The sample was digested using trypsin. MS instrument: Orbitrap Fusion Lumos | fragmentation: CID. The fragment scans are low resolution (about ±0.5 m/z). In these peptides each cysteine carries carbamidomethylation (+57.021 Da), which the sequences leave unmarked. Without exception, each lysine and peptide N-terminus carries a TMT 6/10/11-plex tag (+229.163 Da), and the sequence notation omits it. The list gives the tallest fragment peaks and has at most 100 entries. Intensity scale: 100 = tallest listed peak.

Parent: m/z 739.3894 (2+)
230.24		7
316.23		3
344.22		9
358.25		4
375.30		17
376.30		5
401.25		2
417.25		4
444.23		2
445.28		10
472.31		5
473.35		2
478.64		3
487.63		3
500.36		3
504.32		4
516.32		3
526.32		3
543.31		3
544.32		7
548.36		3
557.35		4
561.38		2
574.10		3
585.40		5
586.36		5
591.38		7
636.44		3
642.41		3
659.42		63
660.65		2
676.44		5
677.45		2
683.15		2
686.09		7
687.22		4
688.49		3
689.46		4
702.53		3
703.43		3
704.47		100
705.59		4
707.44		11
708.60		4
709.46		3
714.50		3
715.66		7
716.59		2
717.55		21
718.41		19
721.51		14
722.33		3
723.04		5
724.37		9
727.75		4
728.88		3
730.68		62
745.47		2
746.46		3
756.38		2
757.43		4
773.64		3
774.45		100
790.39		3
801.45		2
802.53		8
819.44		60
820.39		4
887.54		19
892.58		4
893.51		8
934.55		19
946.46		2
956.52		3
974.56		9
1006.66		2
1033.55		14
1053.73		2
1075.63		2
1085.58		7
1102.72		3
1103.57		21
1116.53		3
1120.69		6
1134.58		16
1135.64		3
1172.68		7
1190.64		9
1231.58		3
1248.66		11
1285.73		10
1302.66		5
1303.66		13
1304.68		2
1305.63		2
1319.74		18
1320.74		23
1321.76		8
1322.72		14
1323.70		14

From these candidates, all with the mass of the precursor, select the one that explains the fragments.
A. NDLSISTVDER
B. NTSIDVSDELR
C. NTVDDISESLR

C
Matched b and y ions stand at 5 for A, 10 for B and 18 for C.

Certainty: 99%
Peak labels: y3 375.30, y4 504.32, y5 591.38, y6 704.47, y7 819.44, y8 934.55, y9 1033.55, y10 1134.58, b1 344.22, b2 445.28, b3 544.32, b4 659.42, b5 774.45, b6 887.54, b7 974.56, b8 1103.57, b9 1190.64, b10 1303.66, y3-NH3 358.25, y7-H2O 801.45, y7-NH3 802.53, y10-H2O 1116.53, b3-H2O 526.32, b4-NH3 642.41, b5-H2O 756.38, b5-NH3 757.43, b7-H2O 956.52, b8-H2O 1085.58, b9-H2O 1172.68, b10-H2O 1285.73, a1 316.23, a2 417.25, a3 516.32, a5 746.46, a8 1075.63, parent-H2O(2+) 730.68, y3 isotope 376.30, y6 isotope 705.59, y7 isotope 820.39, y10 isotope 1135.64, b10 isotope 1304.68